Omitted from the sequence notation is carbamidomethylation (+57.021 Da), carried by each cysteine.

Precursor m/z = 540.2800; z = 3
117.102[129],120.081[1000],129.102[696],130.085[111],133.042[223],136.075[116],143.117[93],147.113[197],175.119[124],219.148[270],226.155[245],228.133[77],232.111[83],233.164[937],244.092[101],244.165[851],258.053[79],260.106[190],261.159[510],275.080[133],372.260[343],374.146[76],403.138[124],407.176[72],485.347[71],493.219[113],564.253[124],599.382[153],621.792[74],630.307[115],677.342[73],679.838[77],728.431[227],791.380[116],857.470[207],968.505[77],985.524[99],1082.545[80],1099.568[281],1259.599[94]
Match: IFVCNQEENIKPK (prob. 99%)
PTMs: only the fixed ones | Chemical formula: C71H115N19O22S | Precursor mass error: -0.2 ppm | Organism: Xenopus tropicalis
Peak identities: y1+ (147.113), y2+ (244.165), y3+ (372.260), y4+ (485.347), y5+ (599.382), y6+ (728.431), y7+ (857.470), y8+ (985.524), y9+ (1099.568), y10+ (1259.599), y10++ (630.307), y11++ (679.838), b2+ (261.159), y1-H2O+ (129.102), y1-NH3+ (130.085), y2-H2O+ (226.155), y8-NH3+ (968.505), y9-NH3+ (1082.545), y10-NH3++ (621.792), a2+ (233.164), int NI (228.133), int VC-CO (232.111), int EN (244.092), int VC (260.106), int CN (275.080), int VCN (374.146), int CNQ (403.138), int FVC (407.176), immonium F (120.081), immonium C(cam) (133.042)

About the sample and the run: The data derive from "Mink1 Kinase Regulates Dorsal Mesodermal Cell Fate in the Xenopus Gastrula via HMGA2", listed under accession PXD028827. The sample analysed here came from Xenopus tropicalis. Run on LTQ Orbitrap Elite.